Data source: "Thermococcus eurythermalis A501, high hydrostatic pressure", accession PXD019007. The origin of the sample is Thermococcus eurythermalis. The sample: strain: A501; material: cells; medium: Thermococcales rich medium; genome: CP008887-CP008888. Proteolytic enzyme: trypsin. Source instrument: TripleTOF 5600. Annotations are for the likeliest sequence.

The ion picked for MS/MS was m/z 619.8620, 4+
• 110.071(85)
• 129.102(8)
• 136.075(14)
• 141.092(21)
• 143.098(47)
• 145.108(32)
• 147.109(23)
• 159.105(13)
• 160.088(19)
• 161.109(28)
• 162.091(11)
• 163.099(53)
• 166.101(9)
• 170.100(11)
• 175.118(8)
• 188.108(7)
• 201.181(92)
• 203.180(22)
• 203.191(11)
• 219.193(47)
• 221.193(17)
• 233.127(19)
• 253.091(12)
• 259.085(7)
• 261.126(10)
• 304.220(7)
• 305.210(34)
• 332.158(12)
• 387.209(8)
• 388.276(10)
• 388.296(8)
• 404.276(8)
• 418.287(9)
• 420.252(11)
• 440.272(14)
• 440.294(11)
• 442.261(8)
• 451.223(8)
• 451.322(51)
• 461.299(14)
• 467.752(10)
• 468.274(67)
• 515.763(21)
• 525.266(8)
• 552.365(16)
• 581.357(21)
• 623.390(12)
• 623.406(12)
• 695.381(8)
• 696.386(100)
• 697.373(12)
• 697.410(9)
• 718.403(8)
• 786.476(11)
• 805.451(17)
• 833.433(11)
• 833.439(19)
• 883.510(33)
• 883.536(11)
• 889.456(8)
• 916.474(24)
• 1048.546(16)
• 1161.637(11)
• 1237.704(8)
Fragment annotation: 110.07 = Imm-H | 136.08 = Imm-Y | 305.21 = whole tag | 332.16 = int(PYA) | 442.26 = y(5)²⁺ | 451.32 = y(1) | 467.75 = b(5)²⁺ | 468.27 = b(1) | 515.76 = b(6)-H2O²⁺ | 552.37 = y(2) | 581.36 = b(2) | 623.41 = y(3) | 696.39 = b(3) | 786.48 = y(4) | 805.45 = a(4) | 833.44 = b(4) | 883.51 = y(5) | 916.47 = b(5)-H2O | 1048.55 = b(6) | 1161.64 = b(7)
Call: (+304.21)-YIDHTNLK(+304.21)PYATK(+304.21)
Reliability: 99%
Next best: none
Modified residues: an iTRAQ 8-plex tag on the N-terminus, an iTRAQ 8-plex tag on K8 and an iTRAQ 8-plex tag on K13
Calculated mass: 2475.4254 Da
Mass error: -2.6 ppm
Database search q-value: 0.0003
From protein: Deoxyribose-phosphate aldolase (deoC, A0A097QRW8)
Observed mass: 2475.419 Da